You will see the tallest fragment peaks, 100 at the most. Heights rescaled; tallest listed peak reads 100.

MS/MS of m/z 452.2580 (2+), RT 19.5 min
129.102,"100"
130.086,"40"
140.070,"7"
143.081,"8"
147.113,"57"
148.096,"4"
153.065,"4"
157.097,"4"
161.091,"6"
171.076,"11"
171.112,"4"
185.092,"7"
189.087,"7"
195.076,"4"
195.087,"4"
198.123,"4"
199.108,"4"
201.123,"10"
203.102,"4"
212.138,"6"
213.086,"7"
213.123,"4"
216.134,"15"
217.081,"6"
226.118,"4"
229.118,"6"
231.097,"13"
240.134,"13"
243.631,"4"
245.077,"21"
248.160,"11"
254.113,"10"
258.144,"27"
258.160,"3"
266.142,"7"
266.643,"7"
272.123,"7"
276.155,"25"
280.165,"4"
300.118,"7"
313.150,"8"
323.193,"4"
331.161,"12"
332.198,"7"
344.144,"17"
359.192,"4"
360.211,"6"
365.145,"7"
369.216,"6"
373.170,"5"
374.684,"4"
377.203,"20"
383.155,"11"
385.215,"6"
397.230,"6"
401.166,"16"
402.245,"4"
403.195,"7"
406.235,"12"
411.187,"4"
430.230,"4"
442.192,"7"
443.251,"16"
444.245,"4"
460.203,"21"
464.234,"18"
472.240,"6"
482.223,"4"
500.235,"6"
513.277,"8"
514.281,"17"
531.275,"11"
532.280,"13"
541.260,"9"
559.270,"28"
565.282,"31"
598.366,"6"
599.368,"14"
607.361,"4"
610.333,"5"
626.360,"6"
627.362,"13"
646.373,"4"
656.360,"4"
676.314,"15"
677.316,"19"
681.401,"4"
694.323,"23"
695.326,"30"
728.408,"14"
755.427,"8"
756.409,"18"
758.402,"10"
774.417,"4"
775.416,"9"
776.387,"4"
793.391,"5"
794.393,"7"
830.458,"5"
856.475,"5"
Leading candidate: KEDALVTK (confidence 75%)
Precursor neutral mass: 902.501 Da
Identified fragments: 129.102: y1-18; 147.113: y1; 130.086: y1-17; 258.144: b2; 443.251: prec-18^2; 240.134: b2-18; 248.160: y2; 758.402: y7-17; 775.416: y7; 373.170: b3; 646.373: y6; 656.360: b6

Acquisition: The sample material stems from Marchantia polymorpha. The enzyme used for digestion was trypsin. The instrument in this experiment was Orbitrap Exploris 480; ions were fragmented by HCD.